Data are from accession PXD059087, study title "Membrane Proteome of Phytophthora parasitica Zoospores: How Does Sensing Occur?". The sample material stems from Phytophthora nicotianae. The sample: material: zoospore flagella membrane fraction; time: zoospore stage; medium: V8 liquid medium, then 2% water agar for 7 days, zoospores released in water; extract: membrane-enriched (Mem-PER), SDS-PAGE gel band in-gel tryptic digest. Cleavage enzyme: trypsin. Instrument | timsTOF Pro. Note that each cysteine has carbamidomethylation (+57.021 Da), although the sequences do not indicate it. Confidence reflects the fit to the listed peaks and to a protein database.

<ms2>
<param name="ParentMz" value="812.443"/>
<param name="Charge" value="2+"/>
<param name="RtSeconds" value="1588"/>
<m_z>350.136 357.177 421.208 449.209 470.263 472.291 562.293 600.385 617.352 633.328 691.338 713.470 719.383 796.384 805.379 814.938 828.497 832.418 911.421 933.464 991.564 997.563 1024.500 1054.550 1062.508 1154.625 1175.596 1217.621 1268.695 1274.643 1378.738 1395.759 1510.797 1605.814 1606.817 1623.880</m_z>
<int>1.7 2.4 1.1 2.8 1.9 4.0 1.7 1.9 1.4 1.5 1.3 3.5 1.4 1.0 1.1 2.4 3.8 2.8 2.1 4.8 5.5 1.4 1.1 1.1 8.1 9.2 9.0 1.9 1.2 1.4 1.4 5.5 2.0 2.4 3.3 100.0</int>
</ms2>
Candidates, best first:
1. LDQIYYDLKPTVR (confidence 0.99)
Modifications: none
Elemental formula: C75H118N18O22
Calculated mass: 1622.8668 Da
Share of listed intensity explained: 74%
Bond coverage: 9 of 12
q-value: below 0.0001
Precursor neutral mass: 1622.871 Da
Identified fragments: 472.291 is y4 | 600.385 is y5 | 713.470 is y6 | 828.497 is y7 | 991.564 is y8 | 1154.625 is y9 | 1395.759 is y11 | 1510.797 is y12 | 357.177 is b3 | 470.263 is b4 | 633.328 is b5 | 796.384 is b6 | 911.421 is b7 | 1024.500 is b8 | 1378.738 is y11-NH3 | 1623.880 is precursor